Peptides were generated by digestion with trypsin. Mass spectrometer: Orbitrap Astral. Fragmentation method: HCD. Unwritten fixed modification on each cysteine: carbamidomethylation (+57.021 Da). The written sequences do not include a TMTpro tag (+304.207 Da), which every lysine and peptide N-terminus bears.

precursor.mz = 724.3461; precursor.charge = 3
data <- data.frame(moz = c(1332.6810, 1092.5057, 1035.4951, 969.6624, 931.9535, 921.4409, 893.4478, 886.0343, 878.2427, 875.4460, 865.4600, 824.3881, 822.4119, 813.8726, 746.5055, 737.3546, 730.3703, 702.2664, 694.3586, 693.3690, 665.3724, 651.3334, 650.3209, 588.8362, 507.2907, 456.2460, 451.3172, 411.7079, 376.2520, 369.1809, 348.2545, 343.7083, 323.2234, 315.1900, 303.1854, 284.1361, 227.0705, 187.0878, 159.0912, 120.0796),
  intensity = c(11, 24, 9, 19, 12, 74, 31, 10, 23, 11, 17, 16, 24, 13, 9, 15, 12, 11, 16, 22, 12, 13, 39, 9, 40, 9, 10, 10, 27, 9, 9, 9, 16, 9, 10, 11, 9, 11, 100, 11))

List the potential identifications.
AMWEAWGNPSSPYSAGR (99%)

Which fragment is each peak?
  159.0912 imm(W)
  921.4409 y9
  507.2907 b2
  650.3209 y6
  893.4478 b5
  376.2520 b1
  822.4119 b4
  1092.5057 y11
  693.3690 b3
  865.4600 a5
  824.3881 y8
  737.3546 y7
  665.3724 a3
  875.4460 b5-H2O
  348.2545 a1
  369.1809 y7^2+

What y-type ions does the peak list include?
y6, y7, y8, y9 and y11.